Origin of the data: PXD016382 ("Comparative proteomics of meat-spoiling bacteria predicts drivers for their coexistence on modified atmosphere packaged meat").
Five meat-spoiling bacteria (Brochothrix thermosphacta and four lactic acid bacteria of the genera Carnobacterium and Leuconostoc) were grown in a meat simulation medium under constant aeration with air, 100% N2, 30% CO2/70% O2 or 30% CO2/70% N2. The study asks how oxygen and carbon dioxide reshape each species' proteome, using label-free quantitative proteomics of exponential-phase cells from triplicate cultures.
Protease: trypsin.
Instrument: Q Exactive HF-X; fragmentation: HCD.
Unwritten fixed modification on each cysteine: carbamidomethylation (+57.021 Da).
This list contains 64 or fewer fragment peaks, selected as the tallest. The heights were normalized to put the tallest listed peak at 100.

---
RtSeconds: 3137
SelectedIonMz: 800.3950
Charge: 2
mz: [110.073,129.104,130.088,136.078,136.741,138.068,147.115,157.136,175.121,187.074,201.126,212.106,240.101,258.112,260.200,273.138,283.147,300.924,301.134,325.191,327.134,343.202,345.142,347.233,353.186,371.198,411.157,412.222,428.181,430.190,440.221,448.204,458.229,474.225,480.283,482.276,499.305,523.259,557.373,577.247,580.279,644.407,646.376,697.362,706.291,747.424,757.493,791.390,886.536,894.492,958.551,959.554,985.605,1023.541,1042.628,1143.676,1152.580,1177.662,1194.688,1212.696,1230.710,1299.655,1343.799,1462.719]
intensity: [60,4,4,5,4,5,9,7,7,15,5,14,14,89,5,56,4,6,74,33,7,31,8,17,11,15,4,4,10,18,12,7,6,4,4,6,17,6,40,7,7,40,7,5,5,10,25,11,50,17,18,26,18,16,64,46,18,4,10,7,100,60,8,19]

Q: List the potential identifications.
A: HYFEEFTFPQVR, probability 0.99

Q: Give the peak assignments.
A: 175.121 [y1], 499.305 [y4], 646.376 [y5], 747.424 [y6], 894.492 [y7], 1023.541 [y8], 1152.580 [y9], 1299.655 [y10], 1462.719 [y11], 301.134 [b2], 448.204 [b3], 577.247 [b4], 706.291 [b5], 482.276 [y4-NH3], 430.190 [b3-H2O], 273.138 [a2], 791.390 [p-H2O++], 325.191 [internal PQV], 110.073 [imm. H], 136.078 [imm. Y]
Likely co-fragmented peptide: EGAISTGVEISPISIK [z=2] - 147.115 [y1], 187.074 [b2], 258.112 [b3], 260.200 [y2], 347.233 [y3], 371.198 [b4], 458.229 [b5], 557.373 [y5], 644.407 [y6], 757.493 [y7], 886.536 [y8], 985.605 [y9], 1042.628 [y10], 1143.676 [y11], 1230.710 [y12], 1343.799 [y13]